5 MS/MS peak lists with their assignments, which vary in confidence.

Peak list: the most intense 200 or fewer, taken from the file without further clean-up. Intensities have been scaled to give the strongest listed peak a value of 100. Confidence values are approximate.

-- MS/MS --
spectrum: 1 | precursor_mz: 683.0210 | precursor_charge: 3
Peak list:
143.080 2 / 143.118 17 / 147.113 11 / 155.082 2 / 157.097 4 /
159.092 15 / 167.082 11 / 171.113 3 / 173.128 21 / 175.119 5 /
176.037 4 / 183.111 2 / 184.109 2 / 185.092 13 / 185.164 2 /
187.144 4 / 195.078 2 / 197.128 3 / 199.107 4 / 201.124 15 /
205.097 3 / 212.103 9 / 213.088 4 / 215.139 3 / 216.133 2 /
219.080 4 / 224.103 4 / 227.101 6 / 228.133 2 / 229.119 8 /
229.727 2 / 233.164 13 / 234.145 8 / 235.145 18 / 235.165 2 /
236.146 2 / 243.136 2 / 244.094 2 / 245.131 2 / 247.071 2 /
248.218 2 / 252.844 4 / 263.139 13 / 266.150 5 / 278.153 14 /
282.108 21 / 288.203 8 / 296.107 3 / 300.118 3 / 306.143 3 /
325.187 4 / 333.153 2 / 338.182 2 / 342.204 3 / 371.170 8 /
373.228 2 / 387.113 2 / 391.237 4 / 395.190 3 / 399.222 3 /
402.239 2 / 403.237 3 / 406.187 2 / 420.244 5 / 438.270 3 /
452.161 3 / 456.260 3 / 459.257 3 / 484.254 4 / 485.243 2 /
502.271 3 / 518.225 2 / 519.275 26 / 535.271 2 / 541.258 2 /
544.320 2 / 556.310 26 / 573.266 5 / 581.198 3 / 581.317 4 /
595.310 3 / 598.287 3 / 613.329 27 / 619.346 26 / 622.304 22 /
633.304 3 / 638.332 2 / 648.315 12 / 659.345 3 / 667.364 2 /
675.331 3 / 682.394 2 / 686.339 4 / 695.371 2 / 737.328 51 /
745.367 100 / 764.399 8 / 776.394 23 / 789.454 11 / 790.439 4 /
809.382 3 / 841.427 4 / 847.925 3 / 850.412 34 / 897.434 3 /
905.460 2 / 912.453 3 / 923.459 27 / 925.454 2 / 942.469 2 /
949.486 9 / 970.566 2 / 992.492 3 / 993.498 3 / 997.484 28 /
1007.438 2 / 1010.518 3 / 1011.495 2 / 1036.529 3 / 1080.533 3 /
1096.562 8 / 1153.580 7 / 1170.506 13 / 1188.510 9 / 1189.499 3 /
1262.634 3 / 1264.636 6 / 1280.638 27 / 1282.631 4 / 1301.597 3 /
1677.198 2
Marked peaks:
147.113,y1 +K
234.145,y2 +S
420.244,y4 +SV
535.271,y5 +D
622.304,y6 +S
737.328,y7 +D
850.412,y8 +L
997.484,y9 +F
1096.562,y10 +V
1280.638,y12 +PS
263.139,b2 +VY
764.399,b7
216.133,y2-H2O
402.239,y4-H2O
1262.634,y12-H2O
245.131,b2-H2O
633.304,b6-H2O
235.145,a2
236.146,a2 iso1
Call: VYFGPSIPSVFLDSDSVSK via the M+3 peak
Estimated confidence: 90%
Not ruled out: none

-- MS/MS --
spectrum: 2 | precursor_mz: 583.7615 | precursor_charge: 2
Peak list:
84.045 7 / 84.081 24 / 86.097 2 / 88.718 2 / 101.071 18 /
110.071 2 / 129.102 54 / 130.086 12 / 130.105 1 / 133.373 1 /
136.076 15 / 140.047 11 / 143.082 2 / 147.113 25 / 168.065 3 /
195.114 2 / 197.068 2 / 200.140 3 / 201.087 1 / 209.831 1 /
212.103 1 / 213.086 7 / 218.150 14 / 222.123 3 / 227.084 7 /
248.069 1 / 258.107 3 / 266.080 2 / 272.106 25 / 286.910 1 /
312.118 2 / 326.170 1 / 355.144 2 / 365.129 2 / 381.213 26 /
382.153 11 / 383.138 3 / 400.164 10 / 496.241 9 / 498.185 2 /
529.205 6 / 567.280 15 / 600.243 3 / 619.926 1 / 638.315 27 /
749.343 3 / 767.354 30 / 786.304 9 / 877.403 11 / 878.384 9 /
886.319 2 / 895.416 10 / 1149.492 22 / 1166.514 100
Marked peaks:
147.113,y1 +K
218.150,y2 +A
381.213,y3 +Y
496.241,y4 +D
567.280,y5 +A
638.315,y6 +A
767.354,y7 +E
895.416,y8 +Q
272.106,b2 +C(pyrocam)K
400.164,b3 +Q
529.205,b4 +E
600.243,b5 +A
786.304,b7 +AD
129.102,y1-H2O
130.086,y1-NH3
200.140,y2-H2O
749.343,y7-H2O
877.403,y8-H2O
878.384,y8-NH3
382.153,b3-H2O
383.138,b3-NH3
1166.514,parent
143.082,AA internal
201.087,EA internal
258.107,QE internal
84.045,imm E-H2O
84.081,imm K-NH3
101.071,imm Q
136.076,imm Y
130.105,y1-H2O iso1
Call: C(pyrocam)KQEAADYAK
Estimated confidence: 75%
Not ruled out: something else (25%)

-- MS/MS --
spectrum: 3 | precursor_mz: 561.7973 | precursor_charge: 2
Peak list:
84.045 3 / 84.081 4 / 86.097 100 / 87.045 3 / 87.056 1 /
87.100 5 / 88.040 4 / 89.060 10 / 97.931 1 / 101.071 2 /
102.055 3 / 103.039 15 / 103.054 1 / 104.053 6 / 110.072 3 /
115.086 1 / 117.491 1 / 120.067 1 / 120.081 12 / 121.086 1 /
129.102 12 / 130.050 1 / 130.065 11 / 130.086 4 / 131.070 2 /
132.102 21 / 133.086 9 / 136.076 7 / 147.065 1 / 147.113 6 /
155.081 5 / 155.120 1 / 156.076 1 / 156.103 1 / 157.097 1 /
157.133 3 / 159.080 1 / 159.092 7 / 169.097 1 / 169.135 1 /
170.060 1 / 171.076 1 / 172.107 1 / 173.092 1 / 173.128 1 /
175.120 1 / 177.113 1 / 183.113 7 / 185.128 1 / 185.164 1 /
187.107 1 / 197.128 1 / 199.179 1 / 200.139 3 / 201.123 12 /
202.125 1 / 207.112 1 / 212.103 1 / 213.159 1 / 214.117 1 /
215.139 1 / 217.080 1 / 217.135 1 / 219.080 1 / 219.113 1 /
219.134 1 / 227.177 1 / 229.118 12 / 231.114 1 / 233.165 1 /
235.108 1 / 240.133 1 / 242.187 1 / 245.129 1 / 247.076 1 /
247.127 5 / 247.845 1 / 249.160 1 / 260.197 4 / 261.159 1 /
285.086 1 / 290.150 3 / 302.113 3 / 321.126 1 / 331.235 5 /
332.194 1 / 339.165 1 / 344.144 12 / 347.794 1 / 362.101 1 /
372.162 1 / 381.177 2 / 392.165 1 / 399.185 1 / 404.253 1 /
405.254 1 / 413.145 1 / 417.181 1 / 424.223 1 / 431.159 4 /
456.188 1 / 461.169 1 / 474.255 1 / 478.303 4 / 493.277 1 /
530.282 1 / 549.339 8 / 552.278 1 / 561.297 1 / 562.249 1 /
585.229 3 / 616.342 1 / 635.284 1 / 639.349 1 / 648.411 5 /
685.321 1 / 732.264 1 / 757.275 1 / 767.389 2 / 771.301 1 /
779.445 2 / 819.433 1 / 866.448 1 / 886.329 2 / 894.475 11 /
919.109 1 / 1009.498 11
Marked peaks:
147.113,y1 +K
260.197,y2 +L
331.235,y3 +A
478.303,y4 +F
549.339,y5 +A
648.411,y6 +V
779.445,y7 +M
894.475,y8 +D
1009.498,y9 +D
229.118,b2 +ID
344.144,b3 +D
129.102,y1-H2O
130.086,y1-NH3
242.187,y2-H2O
201.123,a2
157.133,AL-CO internal
185.128,AL internal
219.080,DM-CO internal
219.113,AF internal
247.076,DM internal
290.150,AFA internal
332.194,FAL internal
362.101,DDM internal
417.181,DMVA internal
461.169,DDMV internal
84.081,imm K-NH3
86.097,imm L/I
88.040,imm D
104.053,imm M
120.081,imm F
87.100,imm L/I iso1
121.086,imm F iso1
202.125,a2 iso1
Call: IDDMVAFALK
Estimated confidence: 99%
Not ruled out: none

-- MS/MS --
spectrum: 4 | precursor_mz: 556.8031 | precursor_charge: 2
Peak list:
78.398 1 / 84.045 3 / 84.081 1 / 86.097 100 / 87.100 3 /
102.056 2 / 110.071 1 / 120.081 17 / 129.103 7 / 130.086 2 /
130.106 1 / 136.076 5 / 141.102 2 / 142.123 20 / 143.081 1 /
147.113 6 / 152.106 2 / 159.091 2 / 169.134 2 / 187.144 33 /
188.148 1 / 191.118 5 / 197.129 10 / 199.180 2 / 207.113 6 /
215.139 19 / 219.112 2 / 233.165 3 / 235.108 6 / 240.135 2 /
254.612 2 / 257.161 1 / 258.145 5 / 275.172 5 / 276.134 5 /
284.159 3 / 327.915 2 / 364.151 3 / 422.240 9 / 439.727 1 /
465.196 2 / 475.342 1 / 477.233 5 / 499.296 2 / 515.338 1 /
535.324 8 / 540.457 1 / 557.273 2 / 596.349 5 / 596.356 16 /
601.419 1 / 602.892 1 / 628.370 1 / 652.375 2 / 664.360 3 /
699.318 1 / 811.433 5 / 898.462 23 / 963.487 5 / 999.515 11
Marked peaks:
147.113,y1 +K
275.172,y2 +Q
422.240,y3 +F
535.324,y4 +L
664.360,y5 +E
811.433,y6 +F
898.462,y7 +S
999.515,y8 +T
215.139,b2 +IT
129.103,y1-H2O
130.086,y1-NH3
257.161,y2-H2O
258.145,y2-NH3
197.129,b2-H2O
284.159,b3-H2O
187.144,a2
207.113,SF-CO internal
235.108,SF internal
276.134,FQ internal
364.151,SFE internal
465.196,TSFE internal
477.233,SFEL internal
84.045,imm E-H2O
84.081,imm K-NH3
86.097,imm L/I
102.056,imm E
120.081,imm F
87.100,imm L/I iso1
130.106,y1-H2O iso1
188.148,a2 iso1
Call: ITSFELFQK
Estimated confidence: 99%
Not ruled out: none

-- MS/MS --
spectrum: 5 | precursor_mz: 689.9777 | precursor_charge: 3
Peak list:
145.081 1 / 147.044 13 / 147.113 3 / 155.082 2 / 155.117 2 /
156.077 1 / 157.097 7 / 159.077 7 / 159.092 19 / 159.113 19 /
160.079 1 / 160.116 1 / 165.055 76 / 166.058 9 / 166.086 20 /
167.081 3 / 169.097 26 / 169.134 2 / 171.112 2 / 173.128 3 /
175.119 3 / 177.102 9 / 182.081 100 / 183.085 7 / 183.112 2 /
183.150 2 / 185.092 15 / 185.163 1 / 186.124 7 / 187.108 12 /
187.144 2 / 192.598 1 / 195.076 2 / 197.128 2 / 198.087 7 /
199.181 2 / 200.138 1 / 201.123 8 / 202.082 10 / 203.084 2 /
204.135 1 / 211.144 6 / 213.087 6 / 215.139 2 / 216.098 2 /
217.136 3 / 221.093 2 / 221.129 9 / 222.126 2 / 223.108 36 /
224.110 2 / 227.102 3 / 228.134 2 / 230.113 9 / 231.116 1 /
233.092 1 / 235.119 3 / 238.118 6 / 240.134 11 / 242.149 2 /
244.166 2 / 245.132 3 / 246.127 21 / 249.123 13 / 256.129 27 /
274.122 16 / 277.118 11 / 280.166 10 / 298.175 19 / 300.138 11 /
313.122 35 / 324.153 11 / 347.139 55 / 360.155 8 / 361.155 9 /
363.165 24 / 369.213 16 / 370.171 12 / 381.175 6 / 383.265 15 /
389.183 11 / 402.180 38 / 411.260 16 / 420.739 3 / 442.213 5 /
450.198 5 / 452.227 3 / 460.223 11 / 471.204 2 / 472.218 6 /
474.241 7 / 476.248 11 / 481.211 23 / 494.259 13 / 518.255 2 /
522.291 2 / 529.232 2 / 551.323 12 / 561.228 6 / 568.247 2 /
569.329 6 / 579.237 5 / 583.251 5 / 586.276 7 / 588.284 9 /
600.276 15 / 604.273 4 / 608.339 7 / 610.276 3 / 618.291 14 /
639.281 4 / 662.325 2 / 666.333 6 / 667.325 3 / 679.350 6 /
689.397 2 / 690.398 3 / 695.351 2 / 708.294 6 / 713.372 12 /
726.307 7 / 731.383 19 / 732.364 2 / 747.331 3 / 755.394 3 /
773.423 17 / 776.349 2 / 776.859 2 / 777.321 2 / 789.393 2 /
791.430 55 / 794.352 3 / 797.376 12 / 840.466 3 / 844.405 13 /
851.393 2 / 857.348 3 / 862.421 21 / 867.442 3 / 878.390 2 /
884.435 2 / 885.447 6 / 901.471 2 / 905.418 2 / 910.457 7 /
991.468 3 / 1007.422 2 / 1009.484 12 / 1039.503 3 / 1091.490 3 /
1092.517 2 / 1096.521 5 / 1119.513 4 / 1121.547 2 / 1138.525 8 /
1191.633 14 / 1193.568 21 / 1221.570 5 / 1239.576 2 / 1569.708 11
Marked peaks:
182.081,y1 +Y
313.122,y2 +M
481.211,y4 +PA
568.247,y5 +S
389.183,b3 +EKM
618.291,b5 +TQ
862.421,b7 +IM
1009.484,b8 +F
1138.525,b9 +E
1239.576,b10 +T
240.134,b2-H2O
472.218,b4-H2O
600.276,b5-H2O
844.405,b7-H2O
991.468,b8-H2O
1221.570,b10-H2O
1569.708,b13-H2O
238.118,SPA-H2O internal
256.129,SPA internal
300.138,PAM internal
361.155,MTQ internal
363.165,TFN internal
370.171,NSPA internal
450.198,TFNS internal
474.241,MTQI internal
183.085,y1 iso1
Call: EKMTQIMFETFNSPAMY
Estimated confidence: 99%
Not ruled out: none

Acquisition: The origin of the sample is Nematostella vectensis. Cleavage enzyme: trypsin. Spectrometer: Q Exactive. Note that fragments of known charge are reported as if singly charged.